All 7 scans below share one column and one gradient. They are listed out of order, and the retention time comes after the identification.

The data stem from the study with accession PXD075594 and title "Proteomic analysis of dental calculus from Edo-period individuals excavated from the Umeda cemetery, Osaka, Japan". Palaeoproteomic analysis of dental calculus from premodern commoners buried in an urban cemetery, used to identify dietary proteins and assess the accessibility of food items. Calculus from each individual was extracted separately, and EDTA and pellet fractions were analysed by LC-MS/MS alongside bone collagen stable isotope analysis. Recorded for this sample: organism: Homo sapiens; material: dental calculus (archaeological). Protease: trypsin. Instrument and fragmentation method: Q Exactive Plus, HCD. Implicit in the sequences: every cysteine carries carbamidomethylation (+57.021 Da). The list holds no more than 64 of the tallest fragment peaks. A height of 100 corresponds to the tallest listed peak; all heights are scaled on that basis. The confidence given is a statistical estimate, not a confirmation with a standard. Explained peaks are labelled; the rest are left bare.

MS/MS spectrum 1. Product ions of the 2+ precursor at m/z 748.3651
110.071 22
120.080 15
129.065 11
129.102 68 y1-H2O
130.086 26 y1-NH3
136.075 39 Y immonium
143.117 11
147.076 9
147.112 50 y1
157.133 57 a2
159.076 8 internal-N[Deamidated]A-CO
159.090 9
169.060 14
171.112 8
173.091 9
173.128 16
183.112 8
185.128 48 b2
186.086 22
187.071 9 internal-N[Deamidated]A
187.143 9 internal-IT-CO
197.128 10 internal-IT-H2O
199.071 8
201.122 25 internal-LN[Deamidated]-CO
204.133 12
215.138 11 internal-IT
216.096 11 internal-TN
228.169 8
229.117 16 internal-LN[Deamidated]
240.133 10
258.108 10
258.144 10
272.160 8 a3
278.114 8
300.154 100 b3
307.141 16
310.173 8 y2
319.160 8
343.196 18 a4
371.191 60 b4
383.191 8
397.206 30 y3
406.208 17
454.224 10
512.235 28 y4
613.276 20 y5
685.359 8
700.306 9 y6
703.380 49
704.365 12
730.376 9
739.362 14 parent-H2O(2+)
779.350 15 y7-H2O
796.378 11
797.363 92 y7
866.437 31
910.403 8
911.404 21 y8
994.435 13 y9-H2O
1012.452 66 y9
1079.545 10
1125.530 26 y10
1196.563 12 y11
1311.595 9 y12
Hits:
* ALN[Deamidated]AITNPSTN[Deamidated]SYK, confident
Elution time: 57.3 minutes

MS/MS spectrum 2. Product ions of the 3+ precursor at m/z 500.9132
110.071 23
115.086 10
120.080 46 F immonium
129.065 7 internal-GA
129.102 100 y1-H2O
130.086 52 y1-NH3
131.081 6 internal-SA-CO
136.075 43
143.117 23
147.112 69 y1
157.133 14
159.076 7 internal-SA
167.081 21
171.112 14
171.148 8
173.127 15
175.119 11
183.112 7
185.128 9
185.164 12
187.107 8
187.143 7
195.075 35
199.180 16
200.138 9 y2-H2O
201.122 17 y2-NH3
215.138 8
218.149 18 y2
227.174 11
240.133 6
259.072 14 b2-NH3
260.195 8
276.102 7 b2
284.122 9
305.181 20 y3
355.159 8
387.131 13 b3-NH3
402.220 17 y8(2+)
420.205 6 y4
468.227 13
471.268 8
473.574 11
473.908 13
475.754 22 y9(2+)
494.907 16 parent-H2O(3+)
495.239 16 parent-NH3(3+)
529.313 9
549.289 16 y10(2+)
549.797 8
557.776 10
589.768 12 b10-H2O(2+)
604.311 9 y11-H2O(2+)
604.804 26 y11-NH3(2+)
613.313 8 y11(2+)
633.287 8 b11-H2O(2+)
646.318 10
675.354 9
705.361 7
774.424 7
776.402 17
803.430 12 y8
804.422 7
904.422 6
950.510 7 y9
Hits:
* QM[Oxidation]QFFGARVN[Deamidated]SAK, confident
Elution time: 49.5 minutes

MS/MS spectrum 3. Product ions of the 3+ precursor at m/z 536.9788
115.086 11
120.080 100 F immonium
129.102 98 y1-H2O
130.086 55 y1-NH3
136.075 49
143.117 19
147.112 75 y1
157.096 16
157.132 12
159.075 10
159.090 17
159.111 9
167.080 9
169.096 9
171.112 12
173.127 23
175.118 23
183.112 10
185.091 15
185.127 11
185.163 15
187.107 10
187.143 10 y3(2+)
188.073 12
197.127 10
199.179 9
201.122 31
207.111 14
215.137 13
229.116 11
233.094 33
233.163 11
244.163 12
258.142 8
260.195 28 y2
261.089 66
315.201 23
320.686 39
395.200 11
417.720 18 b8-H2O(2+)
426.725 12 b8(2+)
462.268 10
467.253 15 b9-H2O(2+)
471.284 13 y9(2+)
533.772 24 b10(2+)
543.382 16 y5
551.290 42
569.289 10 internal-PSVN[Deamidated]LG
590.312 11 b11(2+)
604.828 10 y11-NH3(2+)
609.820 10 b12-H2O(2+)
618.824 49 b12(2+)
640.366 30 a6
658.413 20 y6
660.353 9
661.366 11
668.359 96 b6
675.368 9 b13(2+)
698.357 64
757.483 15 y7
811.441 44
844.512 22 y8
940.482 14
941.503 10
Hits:
* GGLRFHPSVN[Deamidated]LGIIK, confident
Elution time: 91.6 minutes

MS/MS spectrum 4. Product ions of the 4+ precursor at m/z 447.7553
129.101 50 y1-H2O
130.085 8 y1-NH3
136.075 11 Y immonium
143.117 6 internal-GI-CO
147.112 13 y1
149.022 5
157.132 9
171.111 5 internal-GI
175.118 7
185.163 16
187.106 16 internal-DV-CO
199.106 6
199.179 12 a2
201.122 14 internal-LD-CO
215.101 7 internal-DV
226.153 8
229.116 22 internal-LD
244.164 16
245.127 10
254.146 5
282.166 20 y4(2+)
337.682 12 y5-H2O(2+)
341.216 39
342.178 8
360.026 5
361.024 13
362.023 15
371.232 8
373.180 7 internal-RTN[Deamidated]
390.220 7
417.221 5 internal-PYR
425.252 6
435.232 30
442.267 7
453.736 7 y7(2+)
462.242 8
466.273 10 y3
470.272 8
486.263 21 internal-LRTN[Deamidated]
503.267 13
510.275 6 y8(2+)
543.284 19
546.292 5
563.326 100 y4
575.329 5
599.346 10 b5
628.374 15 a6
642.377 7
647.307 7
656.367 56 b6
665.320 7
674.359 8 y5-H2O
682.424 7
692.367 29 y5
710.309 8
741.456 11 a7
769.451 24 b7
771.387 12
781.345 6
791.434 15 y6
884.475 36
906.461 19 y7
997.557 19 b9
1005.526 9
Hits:
* ILRTN[Deamidated]GILDVEPYRK, fairly confident
Elution time: 78.0 minutes

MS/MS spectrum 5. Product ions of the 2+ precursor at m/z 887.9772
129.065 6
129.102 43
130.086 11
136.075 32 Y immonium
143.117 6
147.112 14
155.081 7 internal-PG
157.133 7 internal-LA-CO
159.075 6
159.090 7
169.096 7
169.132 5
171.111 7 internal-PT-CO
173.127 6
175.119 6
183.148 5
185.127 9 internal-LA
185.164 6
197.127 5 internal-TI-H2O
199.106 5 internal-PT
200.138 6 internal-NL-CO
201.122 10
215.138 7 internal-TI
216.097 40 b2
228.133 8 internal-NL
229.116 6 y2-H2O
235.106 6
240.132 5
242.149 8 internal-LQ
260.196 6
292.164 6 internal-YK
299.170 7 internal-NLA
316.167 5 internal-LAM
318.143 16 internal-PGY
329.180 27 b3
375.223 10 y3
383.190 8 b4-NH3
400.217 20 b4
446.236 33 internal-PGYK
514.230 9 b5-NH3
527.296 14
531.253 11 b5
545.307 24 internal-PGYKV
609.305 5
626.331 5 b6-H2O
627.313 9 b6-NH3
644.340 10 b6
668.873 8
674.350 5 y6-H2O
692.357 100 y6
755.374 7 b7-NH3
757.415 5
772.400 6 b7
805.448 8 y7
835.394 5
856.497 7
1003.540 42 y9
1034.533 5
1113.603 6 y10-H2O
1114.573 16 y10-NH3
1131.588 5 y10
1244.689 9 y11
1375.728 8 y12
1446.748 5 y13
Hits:
* TNLAMLQPTIPGYKVE, confident
Elution time: 103.0 minutes

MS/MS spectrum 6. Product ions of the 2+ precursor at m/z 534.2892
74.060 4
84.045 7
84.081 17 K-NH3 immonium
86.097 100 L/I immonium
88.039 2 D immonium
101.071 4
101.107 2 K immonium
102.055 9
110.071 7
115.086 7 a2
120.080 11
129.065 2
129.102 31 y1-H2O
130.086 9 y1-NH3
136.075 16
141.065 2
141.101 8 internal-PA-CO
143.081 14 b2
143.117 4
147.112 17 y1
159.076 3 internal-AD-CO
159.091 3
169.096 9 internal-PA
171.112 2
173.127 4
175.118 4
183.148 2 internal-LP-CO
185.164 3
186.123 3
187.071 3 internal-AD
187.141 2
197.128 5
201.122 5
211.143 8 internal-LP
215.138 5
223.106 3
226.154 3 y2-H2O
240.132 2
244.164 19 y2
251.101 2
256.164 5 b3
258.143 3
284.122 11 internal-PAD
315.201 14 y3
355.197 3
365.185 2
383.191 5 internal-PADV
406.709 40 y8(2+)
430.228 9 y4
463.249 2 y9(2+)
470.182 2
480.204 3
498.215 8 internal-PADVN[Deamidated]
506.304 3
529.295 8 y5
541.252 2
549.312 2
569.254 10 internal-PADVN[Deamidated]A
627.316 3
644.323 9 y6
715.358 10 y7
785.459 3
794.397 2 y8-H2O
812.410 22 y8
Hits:
* AALPADVN[Deamidated]APK, confident
Elution time: 46.6 minutes

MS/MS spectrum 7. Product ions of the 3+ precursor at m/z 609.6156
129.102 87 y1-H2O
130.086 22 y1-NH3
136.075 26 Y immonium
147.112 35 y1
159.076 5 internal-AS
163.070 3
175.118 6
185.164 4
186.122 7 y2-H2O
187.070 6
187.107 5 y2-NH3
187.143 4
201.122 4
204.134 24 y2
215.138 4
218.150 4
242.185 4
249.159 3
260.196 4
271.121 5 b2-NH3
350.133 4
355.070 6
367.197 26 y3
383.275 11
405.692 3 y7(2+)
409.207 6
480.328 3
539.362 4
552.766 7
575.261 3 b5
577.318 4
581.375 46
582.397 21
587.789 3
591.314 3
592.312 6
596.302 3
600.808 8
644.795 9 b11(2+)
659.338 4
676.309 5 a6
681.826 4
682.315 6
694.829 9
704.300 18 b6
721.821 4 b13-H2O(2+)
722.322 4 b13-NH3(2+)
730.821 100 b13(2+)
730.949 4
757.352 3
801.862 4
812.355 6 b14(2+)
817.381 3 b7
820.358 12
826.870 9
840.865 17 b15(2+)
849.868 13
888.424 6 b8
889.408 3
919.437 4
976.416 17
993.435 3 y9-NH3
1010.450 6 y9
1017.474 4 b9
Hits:
* MRQ[Deamidated]ASEIAERDGDYGK, fairly confident
Elution time: 31.0 minutes